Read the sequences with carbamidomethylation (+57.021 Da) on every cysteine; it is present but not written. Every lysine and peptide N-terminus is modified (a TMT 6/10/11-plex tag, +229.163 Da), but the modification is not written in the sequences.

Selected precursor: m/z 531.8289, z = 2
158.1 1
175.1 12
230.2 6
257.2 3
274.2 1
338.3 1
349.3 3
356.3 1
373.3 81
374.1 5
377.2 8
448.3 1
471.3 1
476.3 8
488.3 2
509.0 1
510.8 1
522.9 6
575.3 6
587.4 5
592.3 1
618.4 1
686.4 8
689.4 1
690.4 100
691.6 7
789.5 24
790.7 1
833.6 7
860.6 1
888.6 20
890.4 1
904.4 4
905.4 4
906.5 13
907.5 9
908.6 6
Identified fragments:
y1 +R: 175.1
y2 +V: 274.2
y3 +V: 373.3
y4 +D: 488.3
y5 +V: 587.4
y6 +V: 686.4
b1 +F: 377.2
b2 +V: 476.3
b3 +V: 575.3
b4 +D: 690.4
b5 +V: 789.5
b6 +V: 888.6
y2-NH3: 257.2
a1: 349.3
a2: 448.3
prec-H2O^2+: 522.9
b4 isotope: 691.6
b5 isotope: 790.7
Possible sequences:
1. FVVDVVR (almost certain)
Elemental formula: C47[13C]4H84N11[15N]O12
Calculated monoisotopic mass: 1061.6436 Da
Share of listed intensity explained: 81%
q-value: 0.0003
Species: Paratrimastix pyriformis
Observed mass: 1061.643 Da
Order not shown by the fragments: none

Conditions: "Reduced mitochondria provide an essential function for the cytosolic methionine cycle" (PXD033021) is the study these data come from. Origin (species): Paratrimastix pyriformis. Sample details: material: cells; tmt channels: differential centrifugation subcellular fractions (LOPIT). Digested with trypsin. Instrument = Orbitrap Fusion; fragmentation = CID. Fragment m/z values are accurate only to about 0.5.